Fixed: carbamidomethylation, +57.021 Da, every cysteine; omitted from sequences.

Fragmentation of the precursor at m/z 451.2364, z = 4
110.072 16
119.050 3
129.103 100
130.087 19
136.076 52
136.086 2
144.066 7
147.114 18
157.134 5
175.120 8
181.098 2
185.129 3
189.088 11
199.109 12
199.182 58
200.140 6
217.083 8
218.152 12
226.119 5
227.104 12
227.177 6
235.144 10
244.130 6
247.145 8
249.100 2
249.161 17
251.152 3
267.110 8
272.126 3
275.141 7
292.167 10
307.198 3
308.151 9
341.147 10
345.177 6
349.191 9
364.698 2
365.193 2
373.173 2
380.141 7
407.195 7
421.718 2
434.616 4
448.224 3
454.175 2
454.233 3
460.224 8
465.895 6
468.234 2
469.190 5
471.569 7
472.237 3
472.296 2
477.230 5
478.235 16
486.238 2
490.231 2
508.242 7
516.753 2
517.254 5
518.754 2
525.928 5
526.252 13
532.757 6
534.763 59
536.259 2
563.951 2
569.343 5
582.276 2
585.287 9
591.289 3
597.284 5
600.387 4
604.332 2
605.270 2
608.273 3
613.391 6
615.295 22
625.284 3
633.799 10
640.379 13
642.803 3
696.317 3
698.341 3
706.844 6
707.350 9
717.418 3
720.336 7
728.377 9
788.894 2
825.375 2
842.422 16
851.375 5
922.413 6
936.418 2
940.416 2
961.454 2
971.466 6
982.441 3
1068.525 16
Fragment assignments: 147.11 = y1 +K, 218.15 = y2 +A, 349.19 = y3 +M, 478.24 = y4 +E, 615.30 = y5 +H, 308.15 = y5^2, 728.38 = y6 +L, 364.70 = y6^2, 842.42 = y7 +N, 421.72 = y7^2, 971.47 = y8 +E, 486.24 = y8^2, 1068.53 = y9 +P, 534.76 = y9^2, 585.29 = y10^2 +T, 642.80 = y11^2 +N(+0.98), 706.84 = y12^2 +K, 471.57 = y12^3, 525.93 = y13^3 +Y, 227.18 = b2 +II, 129.10 = y1-18, 130.09 = y1-17, 200.14 = y2-18, 460.22 = y4-18, 597.28 = y5-18, 477.23 = y8-18^2, 526.25 = y9-17^2, 633.80 = y11-18^2, 698.34 = y12-17^2, 472.24 = b8-17^2, 199.18 = a2, 181.10 = internal TP-18, 189.09 = internal N(+0.98)T-28, 199.11 = internal TP, 217.08 = internal N(+0.98)T, 227.10 = internal PE, 244.13 = internal KN(+0.98), 249.10 = internal HE-18, 251.15 = internal LH, 267.11 = internal HE, 292.17 = internal YK, 341.15 = internal PEN, 345.18 = internal KN(+0.98)T, 365.19 = internal NLH, 407.20 = internal YKN(+0.98), 454.23 = internal PENL, 469.19 = internal HEMA, 508.24 = internal YKN(+0.98)T, 591.29 = internal PENLH, 720.34 = internal PENLHE, 110.07 = immonium H, 136.08 = immonium Y, 707.35 = y12^2 isotope
Sequences that fit:
  IIYKN(+0.98)TPENLHEMAK (confidence 99%)
Modifications: deamidation on N5 | Elemental formula: C80H128N20O25S | Calculated monoisotopic mass: 1800.9080 Da | Precursor mass error: +4.7 ppm | Share of listed intensity explained: 77% | Protein match: Endoribonuclease LACTB2 (LACTB2, Q53H82) | Protein's organism: Homo sapiens | Precursor neutral mass: 1800.916 Da | Order not shown by the fragments: none

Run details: The sample material stems from Homo sapiens. Proteins were subjected to digestion with trypsin. MS/MS fragmentation: HCD.